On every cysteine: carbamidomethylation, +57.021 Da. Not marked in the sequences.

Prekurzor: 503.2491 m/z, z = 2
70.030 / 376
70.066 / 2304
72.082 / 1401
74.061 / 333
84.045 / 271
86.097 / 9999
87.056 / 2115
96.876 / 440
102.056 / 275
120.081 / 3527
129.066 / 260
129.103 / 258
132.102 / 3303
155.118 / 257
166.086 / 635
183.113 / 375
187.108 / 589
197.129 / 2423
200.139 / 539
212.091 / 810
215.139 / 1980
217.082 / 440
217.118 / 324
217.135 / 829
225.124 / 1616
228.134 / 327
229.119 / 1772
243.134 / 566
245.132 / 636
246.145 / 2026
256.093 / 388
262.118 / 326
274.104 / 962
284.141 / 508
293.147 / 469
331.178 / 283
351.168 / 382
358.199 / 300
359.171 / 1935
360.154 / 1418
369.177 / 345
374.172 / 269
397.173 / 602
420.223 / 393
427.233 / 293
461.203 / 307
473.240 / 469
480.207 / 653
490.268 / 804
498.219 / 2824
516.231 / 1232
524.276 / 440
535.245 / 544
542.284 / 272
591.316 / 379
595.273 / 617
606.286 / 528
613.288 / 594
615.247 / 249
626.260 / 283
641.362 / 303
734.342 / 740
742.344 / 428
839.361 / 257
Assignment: ELGDTPFNI
Assignment confidence: confident
Chemical formula: C45H68N10O16 | Calculated monoisotopic mass: 1004.4815 Da | Error: +2.2 ppm | Share of listed intensity explained: 69% | Neutral mass: 1004.484 Da | Order not shown by the fragments: E1-L2, G3-D4
Marked peaks: 132.102 = y1, 246.145 = y2, 490.268 = y4, 591.316 = y5, 243.134 = b2, 516.231 = b5, 613.288 = b6, 228.134 = y2-H2O, 229.119 = y2-NH3, 473.240 = y4-NH3, 225.124 = b2-H2O, 397.173 = b4-H2O, 498.219 = b5-H2O, 595.273 = b6-H2O, 742.344 = b7-H2O, 102.056 = a1, 215.139 = a2, 217.082 = internal DT, 256.093 = internal GDT-H2O, 262.118 = internal FN, 274.104 = internal GDT, 359.171 = internal PFN, 461.203 = internal DTPF, 70.066 = Imm-P, 74.061 = Imm-T, 84.045 = Imm-E-H2O, 86.097 = Imm-L/I, 87.056 = Imm-N, 120.081 = Imm-F

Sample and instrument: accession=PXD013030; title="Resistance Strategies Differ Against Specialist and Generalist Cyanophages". Experimental condition: organism: Synechococcus; treatment: cyanophage infection. The digesting enzyme was trypsin. How were the spectra acquired? On Q Exactive, using HCD.